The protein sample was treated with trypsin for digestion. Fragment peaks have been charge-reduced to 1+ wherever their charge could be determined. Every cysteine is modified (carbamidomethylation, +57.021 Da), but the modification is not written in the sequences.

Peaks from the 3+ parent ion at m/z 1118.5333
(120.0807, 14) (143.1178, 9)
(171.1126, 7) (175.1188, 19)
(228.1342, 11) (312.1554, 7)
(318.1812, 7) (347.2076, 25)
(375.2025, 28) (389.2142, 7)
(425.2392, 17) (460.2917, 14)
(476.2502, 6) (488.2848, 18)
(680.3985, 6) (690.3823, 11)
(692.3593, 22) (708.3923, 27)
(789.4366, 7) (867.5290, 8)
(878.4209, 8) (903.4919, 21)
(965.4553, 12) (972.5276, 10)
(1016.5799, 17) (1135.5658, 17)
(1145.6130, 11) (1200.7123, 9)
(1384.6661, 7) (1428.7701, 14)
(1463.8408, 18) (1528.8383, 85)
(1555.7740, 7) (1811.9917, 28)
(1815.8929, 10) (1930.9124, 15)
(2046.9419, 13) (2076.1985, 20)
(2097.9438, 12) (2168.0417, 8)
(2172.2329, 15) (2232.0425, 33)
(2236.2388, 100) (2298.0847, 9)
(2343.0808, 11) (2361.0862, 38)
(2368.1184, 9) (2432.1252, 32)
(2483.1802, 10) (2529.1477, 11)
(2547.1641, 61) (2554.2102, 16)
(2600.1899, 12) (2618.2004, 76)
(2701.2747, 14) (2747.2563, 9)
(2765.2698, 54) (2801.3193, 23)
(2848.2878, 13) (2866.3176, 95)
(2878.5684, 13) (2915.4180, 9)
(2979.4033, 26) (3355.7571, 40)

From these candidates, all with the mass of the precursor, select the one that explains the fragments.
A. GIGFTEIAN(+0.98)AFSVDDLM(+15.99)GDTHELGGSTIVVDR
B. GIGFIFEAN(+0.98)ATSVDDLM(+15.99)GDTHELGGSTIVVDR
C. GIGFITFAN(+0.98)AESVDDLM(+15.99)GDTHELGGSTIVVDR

GIGFITFAN(+0.98)AESVDDLM(+15.99)GDTHELGGSTIVVDR (C). Looking at matched b and y ions, we get 18 for A, 17 for B and 22 for C.

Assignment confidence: 85%
Not ruled out: GIGFITFANAESVDDLM(+15.99)GDTHELGGSTIVVDR picked at isotope +1 (confidence 5%)
Ion assignments under the best match: y1 175.1188, y3 389.2142, y7 789.4366, y9 903.4919, y10 1016.5799, y11 1145.6130, y13 2+ 692.3593, y15 1555.7740, y17 1815.8929, y18 1930.9124, y21 2232.0425, y22 2361.0862, y23 2432.1252, y24 2547.1641, y25 2618.2004, y26 2765.2698, y28 2979.4033, b2 171.1126, b3 228.1342, b4 375.2025, b5 488.2848, b28 2866.3176, y21-CH4SO 2168.0417, y22-H2O 2343.0808, y23-CH4SO 2368.1184, y24-H2O 2529.1477, y25-H2O 2600.1899, y26-CH4SO 2701.2747, y26-H2O 2747.2563, b28-H2O 2848.2878, a2 143.1178, a4 347.2076, a5 460.2917, internal-IGF 318.1812, imm F 120.0807